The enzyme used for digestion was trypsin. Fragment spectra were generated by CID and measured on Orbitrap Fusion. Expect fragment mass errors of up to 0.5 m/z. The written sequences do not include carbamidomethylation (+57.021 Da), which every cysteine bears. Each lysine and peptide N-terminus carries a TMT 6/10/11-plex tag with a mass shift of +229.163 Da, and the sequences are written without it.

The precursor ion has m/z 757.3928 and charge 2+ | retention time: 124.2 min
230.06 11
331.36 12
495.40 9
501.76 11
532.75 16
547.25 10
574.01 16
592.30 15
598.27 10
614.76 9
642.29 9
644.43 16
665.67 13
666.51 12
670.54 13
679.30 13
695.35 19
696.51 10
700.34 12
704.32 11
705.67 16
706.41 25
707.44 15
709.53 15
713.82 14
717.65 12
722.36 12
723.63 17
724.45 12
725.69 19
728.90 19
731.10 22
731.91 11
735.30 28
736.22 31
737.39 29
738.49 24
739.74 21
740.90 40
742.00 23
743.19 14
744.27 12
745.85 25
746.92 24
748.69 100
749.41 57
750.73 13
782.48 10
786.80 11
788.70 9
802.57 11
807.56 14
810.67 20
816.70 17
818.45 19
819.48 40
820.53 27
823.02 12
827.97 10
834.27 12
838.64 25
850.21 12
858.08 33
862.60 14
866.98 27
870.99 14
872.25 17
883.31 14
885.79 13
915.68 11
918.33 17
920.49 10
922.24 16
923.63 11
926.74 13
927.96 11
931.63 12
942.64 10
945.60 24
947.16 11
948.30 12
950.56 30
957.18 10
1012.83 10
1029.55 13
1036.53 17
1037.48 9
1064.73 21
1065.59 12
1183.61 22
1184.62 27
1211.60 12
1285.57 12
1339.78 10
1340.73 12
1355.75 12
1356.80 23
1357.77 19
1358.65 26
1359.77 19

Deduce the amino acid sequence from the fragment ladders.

In neutral form, the 2+ precursor at m/z 757.3928 has a mass of 1512.771 Da.

In the y series, reading runs from the C-terminus and begins at water plus a proton (19.018):
y? 695.35: +676.33 = an unassigned stretch
y? 1036.53: +341.18 = an unassigned stretch
y? 1183.61: +147.08 = F
Delta mass, final y ion to intact peptide (MH+): 330.17 = T with the terminal +229.16

We read the b series from the N-terminus, starting from a proton (1.007):
b1 331.36: +330.35 = T with the terminal +229.16
b? 706.41: +375.05 = an unassigned stretch
b? 819.48: +113.07 = L/I
b? 950.56: +131.08 = M
b? 1211.60: +261.04 = maybe C(+57.02) + T, or F + N, or M(+15.99) + N; order not shown
b? 1339.78: +128.18 = Q
Step from the final b ion to the whole peptide (MH+ - H2O): 155.99 = R

Joining the ladders at b 706.41 and y 1036.53: 228.15 = maybe D + L/I, or E + V, or M + P, or N + N; order not shown

Together the steps give TF[228.15]LM[261.04]QR, with each open stretch written as its mass. Any L could be I.

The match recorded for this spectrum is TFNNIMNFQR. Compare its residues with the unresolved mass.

The gap of 228.15 is NN, calculated 228.086.
The gap of 261.04 is NF, calculated 261.111.
Whole peptide: calculated 1512.771 Da, measured 1512.771.

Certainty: 0.99
Annotation:
695.35  y5
1036.53  y8
1183.61  y9
331.36  b1
706.41  b4
819.48  b5
950.56  b6
1211.60  b8
1339.78  b9
592.30  b3 or y9^2
748.69  p-H2O^2
696.51  y5 iso1
820.53  b5 iso1
1037.48  y8 iso1